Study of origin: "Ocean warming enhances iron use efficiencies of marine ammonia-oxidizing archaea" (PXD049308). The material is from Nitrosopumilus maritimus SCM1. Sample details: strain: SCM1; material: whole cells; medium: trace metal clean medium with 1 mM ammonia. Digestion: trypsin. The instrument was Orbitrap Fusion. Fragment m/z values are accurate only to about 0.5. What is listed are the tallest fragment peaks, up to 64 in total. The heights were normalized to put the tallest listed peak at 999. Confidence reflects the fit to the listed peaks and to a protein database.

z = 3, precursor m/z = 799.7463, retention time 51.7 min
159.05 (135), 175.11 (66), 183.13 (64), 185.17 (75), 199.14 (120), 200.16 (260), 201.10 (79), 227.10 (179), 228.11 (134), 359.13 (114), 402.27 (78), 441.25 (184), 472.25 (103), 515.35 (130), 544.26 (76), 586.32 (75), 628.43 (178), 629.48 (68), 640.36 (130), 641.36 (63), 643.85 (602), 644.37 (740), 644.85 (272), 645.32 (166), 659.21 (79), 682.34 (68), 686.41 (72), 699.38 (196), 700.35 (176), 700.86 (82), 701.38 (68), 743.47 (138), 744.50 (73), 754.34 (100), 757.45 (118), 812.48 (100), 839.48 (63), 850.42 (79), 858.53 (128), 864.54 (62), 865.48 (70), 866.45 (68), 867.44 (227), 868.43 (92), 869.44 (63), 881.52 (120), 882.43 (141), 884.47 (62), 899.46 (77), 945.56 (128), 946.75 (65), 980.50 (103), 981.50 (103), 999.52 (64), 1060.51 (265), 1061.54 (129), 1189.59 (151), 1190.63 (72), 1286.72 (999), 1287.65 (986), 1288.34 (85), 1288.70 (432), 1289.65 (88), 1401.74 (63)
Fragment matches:
- 175.11: y1 +R
- 402.27: y3 +NL
- 515.35: y4 +L
- 628.43: y5 +L
- 743.47: y6 +D
- 858.53: y7 +D
- 945.56: y8 +S
- 1060.51: y9 +D
- 1189.59: y10 +E
- 1286.72: y11 +P
- 643.85: y11^2+
- 472.25: b4
- 586.32: b5 +N
- 699.38: b6 +L
- 812.48: b7 +I
- 899.46: b8 +S
- 682.34: b6-NH3
- 881.52: b8-H2O
- 882.43: b8-NH3
- 980.50: b9-H2O
- 981.50: b9-NH3
- 200.16: a2
- 629.48: y5 isotope
- 744.50: y6 isotope
- 946.75: y8 isotope
- 1061.54: y9 isotope
- 1287.65: y11 isotope
Interpretation: NIDENLISVIPEDSDDLLNLR [confident, 99%]
Mods: none | Monoisotopic mass: 2396.2071 Da | Mass error: +4.2 ppm | Cleavages seen: 15 of 20 | Precursor neutral mass: 2396.217 Da